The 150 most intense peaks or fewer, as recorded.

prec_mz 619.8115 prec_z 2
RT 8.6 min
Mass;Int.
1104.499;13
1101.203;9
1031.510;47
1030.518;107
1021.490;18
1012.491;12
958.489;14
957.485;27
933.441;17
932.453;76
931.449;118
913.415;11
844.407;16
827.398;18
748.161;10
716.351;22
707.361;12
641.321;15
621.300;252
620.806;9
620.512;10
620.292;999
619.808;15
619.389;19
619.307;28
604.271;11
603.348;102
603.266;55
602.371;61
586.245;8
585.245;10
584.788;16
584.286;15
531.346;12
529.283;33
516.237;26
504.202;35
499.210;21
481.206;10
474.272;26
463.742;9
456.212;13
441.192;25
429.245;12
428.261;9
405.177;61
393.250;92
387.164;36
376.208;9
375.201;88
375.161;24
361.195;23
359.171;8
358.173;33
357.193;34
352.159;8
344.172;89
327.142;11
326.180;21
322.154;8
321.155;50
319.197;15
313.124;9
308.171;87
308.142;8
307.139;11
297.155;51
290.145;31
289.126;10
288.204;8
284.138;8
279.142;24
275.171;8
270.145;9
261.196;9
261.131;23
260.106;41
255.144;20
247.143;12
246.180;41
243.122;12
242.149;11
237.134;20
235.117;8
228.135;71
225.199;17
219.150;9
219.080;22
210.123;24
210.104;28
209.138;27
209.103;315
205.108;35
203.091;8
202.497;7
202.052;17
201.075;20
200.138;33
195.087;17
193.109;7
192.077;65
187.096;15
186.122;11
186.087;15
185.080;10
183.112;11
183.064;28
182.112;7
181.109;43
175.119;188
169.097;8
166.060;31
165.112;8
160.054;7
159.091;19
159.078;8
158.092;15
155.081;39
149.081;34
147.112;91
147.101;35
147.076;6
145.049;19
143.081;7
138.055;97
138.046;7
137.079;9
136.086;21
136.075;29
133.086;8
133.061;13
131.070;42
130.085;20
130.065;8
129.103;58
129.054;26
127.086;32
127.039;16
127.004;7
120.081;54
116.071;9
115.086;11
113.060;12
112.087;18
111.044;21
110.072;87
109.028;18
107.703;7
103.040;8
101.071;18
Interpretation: AHVSQLSPEDR, high
Elemental formula: C51H83N17O19; Bonds covered: 9 of 10; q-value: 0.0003; Source protein: Uncharacterized protein (CHLRE_09g393954v5, A8J098); Protein's organism: Chlamydomonas reinhardtii; Neutral mass: 1237.608 Da; Termini: one end was not made by the enzyme; Residues the ladder does not order: P8-E9
Peak annotations:
Q immonium 101.071
H immonium 110.072
R-NH3 immonium 112.087
y1-NH3+ 158.092
y1+ 175.119
a2+ 181.109
a2+ M+1 182.112
b2+ 209.103
b2+ M+1 210.104
y2+ 290.145
b3+ 308.171
y4-NH3+ 499.210
y4+ 516.237
y10++ 584.286
y10++ M+1 584.788
y5+ 603.266
y5+ M+1 604.271
precursor++ 619.808
y6+ 716.351
y7-NH3+ 827.398
y7+ 844.407
y8+ 931.449
y8+ M+1 932.453
y9-H2O+ 1012.491
y9+ 1030.518

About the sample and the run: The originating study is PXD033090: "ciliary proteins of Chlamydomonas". The origin of the sample is Chlamydomonas reinhardtii. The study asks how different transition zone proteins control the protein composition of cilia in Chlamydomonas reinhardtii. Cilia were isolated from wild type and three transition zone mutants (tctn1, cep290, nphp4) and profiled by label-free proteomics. The sample: strain: 21gr (CC-1690, mt+); genotype: wild type; material: cilia. Digested with trypsin. The instrument in this experiment was Q Exactive HF; ions were fragmented by HCD.